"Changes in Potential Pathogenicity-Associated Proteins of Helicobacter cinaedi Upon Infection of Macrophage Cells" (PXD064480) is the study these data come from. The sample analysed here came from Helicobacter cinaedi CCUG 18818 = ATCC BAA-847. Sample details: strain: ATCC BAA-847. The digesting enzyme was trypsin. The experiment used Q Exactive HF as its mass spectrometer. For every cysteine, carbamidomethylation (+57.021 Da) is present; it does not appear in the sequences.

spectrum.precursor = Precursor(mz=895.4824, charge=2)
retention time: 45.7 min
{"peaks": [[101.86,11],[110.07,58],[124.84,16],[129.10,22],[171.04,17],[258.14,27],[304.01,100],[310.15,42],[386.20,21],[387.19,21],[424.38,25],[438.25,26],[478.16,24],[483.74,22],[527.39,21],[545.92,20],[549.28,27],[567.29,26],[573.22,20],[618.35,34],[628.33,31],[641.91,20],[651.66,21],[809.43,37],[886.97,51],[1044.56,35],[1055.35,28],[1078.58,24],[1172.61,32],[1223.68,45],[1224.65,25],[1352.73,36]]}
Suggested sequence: ATHKEHNLLQTLQEK, strong, 90%
Precursor error: +1.1 ppm
Share of listed intensity explained: 59%
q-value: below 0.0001
Protein: site-specific DNA-methyltransferase (adenine-specific) (HCBAA847_2191, A0AAI8MQA0)
Position in protein: 4-18
Matched peaks: 110.07 imm. H, 129.10 y1-H2O, 258.14 y2-H2O, 310.15 b3, 386.20 y3-H2O, 387.19 y3-NH3, 438.25 b4, 549.28 b5-H2O, 567.29 b5, 618.35 y5, 628.33 b11-H2O(2+), 809.43 y13(2+), 886.97 precursor-NH3(2+), 1044.56 b9, 1172.61 b10, 1223.68 y10, 1352.73 y11